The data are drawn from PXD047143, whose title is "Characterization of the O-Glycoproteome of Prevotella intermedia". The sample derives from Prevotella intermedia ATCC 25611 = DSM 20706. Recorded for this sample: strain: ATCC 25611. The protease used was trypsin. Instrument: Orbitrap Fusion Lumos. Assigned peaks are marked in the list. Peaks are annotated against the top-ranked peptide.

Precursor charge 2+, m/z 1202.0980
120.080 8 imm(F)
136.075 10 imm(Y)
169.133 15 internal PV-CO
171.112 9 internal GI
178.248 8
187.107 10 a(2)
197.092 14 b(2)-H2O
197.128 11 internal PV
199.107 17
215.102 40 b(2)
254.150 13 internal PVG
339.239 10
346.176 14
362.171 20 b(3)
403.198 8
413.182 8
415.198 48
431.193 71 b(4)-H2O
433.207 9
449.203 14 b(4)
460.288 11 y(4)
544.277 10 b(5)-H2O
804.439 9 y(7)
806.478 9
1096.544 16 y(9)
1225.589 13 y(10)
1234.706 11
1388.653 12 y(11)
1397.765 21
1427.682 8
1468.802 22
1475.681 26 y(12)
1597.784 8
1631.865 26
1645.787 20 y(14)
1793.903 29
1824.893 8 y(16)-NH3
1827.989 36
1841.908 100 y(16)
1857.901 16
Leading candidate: [Acetyl]-TAFSIPVGISYEYENVMLTAR [90%]
Modifications: acetylation on the N-terminus
Precursor error: -0.6 ppm
Bonds covered: 11 of 20
Taxon: Prevotella intermedia
Measured neutral mass: 2402.181 Da
Stretches of unproven order: T1-A2, P6-V7, G8-I9, Y13-E14, N15-M17, L18-R21